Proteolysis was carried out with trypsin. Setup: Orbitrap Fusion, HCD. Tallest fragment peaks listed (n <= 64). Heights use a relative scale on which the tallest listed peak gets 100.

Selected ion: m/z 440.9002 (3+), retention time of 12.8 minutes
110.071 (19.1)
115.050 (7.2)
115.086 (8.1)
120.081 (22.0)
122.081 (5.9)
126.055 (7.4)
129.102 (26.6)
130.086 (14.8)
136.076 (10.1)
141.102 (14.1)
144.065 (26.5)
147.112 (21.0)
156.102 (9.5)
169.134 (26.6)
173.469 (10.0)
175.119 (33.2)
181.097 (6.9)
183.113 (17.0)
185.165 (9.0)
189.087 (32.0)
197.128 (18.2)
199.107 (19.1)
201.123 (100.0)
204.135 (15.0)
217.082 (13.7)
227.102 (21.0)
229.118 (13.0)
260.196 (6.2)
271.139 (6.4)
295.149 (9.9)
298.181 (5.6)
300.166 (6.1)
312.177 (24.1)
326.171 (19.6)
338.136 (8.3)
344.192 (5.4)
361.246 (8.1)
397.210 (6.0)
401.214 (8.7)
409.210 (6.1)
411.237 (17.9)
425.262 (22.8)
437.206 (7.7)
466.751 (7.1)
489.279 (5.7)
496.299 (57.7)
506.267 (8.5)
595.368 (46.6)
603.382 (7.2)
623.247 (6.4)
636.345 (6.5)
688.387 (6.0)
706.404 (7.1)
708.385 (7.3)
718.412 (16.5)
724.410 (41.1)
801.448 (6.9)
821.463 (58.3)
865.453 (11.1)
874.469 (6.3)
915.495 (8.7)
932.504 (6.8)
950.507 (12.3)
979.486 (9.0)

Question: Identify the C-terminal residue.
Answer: Lysine, i.e. K.

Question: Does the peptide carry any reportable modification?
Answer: Yes, specifically oxidation on M5 and a diglycine remnant of ubiquitin on K7.

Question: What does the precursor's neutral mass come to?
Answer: 1319.679 Da, which is the difference m/z − 1.00728 multiplied by 3.

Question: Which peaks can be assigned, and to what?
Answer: 147.112 -> y_1 +K, 260.196 -> y_2 +L, 361.246 -> y_3 +T, 603.382 -> y_4 +K[+114.0429], 718.412 -> y_5 +D, 865.453 -> y_6 +M[+15.9949], 979.486 -> y_7 +N, 229.118 -> b_2 +DI, 129.102 -> y_1-H2O, 130.086 -> y_1-NH3, 801.448 -> y_6-CH4SO, 915.495 -> y_7-CH4SO, 201.123 -> a_2

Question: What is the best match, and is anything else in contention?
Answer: DILNM[+15.9949]DK[+114.0429]TLK (0.99)

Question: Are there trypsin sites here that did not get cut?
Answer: It has none.